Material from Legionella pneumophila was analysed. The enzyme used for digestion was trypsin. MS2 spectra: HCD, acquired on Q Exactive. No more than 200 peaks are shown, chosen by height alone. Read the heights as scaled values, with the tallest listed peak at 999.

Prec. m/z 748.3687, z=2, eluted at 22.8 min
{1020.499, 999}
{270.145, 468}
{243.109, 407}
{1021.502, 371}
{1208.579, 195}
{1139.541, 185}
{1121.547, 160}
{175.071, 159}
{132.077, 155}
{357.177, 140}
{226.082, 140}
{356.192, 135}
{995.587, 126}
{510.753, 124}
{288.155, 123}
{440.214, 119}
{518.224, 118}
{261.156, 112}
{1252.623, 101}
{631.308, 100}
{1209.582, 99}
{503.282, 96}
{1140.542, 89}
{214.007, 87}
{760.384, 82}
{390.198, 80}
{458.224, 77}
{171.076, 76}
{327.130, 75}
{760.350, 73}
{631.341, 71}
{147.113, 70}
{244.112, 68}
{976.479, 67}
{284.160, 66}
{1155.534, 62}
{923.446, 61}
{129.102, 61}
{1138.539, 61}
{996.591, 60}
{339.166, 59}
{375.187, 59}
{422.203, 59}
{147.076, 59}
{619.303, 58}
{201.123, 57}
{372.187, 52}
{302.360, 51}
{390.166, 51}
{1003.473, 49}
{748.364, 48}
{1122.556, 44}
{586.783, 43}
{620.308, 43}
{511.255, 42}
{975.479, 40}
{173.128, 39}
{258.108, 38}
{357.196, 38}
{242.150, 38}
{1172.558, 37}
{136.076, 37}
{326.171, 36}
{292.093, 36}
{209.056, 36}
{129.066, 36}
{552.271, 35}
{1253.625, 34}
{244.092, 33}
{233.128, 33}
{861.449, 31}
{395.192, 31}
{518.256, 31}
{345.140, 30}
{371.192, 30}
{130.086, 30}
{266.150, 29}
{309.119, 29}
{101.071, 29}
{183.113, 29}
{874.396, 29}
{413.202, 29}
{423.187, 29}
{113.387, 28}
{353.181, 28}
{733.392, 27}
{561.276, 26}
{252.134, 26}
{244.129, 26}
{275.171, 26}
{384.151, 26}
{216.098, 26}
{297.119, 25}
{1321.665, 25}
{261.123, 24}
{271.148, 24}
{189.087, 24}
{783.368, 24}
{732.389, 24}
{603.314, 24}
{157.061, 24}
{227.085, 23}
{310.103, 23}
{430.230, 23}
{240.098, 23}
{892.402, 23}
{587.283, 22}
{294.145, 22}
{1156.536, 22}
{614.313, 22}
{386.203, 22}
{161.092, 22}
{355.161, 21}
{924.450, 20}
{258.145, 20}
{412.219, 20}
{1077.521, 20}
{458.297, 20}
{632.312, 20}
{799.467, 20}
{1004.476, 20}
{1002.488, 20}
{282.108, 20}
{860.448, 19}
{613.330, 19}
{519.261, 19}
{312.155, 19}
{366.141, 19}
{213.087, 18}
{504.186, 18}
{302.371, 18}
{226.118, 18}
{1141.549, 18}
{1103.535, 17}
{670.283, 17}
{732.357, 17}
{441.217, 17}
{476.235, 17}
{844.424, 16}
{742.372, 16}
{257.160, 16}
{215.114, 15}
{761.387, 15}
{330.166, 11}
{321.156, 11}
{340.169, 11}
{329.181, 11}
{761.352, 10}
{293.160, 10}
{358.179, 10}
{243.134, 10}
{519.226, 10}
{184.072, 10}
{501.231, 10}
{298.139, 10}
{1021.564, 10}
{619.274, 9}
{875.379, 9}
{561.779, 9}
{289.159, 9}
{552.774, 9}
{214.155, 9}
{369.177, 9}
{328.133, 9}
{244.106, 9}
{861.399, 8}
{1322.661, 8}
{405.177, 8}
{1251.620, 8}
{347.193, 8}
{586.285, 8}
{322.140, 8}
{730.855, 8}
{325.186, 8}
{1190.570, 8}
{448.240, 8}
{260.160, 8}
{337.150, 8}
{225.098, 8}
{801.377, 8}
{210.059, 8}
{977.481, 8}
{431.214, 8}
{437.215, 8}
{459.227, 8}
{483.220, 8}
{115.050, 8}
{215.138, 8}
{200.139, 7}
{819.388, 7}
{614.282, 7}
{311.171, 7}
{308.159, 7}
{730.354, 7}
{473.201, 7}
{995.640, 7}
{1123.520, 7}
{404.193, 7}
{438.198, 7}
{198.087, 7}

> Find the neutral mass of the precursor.
From (m/z − 1.00728) × 2 we get 1494.723 Da.

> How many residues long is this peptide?
13 residues long.

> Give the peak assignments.
m/z 147.113: y1 +K
m/z 261.156: y2 +N
m/z 390.198: y3 +E
m/z 503.282: y4 +I
m/z 631.341: y5 +Q
m/z 760.384: y6 +E
m/z 923.446: y7 +Y
m/z 1020.499: y8 +P
m/z 510.753: y8^2
m/z 1121.547: y9 +T
m/z 561.276: y9^2
m/z 1208.579: y10 +S
m/z 1321.665: y11 +L
m/z 175.071: b2 +SS
m/z 288.155: b3 +L
m/z 375.187: b4 +S
m/z 476.235: b5 +T
m/z 129.102: y1-H2O
m/z 130.086: y1-NH3
m/z 244.129: y2-NH3
m/z 372.187: y3-H2O
m/z 613.330: y5-H2O
m/z 614.313: y5-NH3
m/z 742.372: y6-H2O
m/z 1002.488: y8-H2O
m/z 1003.473: y8-NH3
m/z 1103.535: y9-H2O
m/z 552.271: y9-H2O^2
m/z 1190.570: y10-H2O
m/z 157.061: b2-H2O
m/z 270.145: b3-H2O
m/z 357.177: b4-H2O
m/z 458.224: b5-H2O
m/z 147.076: a2
m/z 260.160: a3
m/z 347.193: a4
m/z 448.240: a5
m/z 748.364: p^2
m/z 161.092: internal-ST-CO
m/z 171.076: internal-ST-H2O
m/z 173.128: internal-SL-CO
m/z 183.113: internal-SL-H2O
m/z 189.087: internal-ST
m/z 201.123: internal-SL
m/z 214.155: internal-QI-CO
m/z 215.138: internal-IE-CO
m/z 216.098: internal-EN-CO
m/z 226.082: internal-EN-H2O
m/z 233.128: internal-PY-CO
m/z 240.098: internal-EQ-H2O
m/z 242.150: internal-QI
m/z 243.134: internal-IE
m/z 244.092: internal-EN
m/z 258.108: internal-EQ
m/z 261.123: internal-PY
m/z 353.181: internal-EQI-H2O
m/z 371.192: internal-EQI
m/z 390.166: internal-PYE
m/z 518.224: internal-PYEQ
m/z 631.308: internal-PYEQI
m/z 760.350: internal-PYEQIE
m/z 101.071: immonium Q
m/z 136.076: immonium Y
m/z 227.085: internal-EN-H2O iso1
m/z 271.148: b3-H2O iso1
m/z 289.159: b3 iso1
m/z 358.179: b4-H2O iso1
m/z 459.227: b5-H2O iso1
m/z 511.255: y8^2 iso1
m/z 519.226: internal-PYEQ iso1
m/z 552.774: y9-H2O^2 iso1
m/z 561.779: y9^2 iso1
m/z 632.312: internal-PYEQI iso1
m/z 761.352: internal-PYEQIE iso1
m/z 761.387: y6 iso1
m/z 924.450: y7 iso1
m/z 1004.476: y8-NH3 iso1
m/z 1021.502: y8 iso1
m/z 1122.556: y9 iso1
m/z 1209.582: y10 iso1
m/z 1322.661: y11 iso1

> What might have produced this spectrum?
SSLSTPYEQIENK
Est. probability: 0.99
Next best: none

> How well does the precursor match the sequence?
The error is +1.8 ppm, given a calculated m/z of 748.3674.

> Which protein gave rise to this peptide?
Cytochrome c oxidase subunit 2 (coxB, A0A2S6EUF6), residues 149 to 161 (not unique: other genes encoding it, 1).

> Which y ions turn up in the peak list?
y1, y2, y3, y4, y5, y6, y7, y8, y9, y10 and y11.

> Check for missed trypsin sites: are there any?
Count: 0.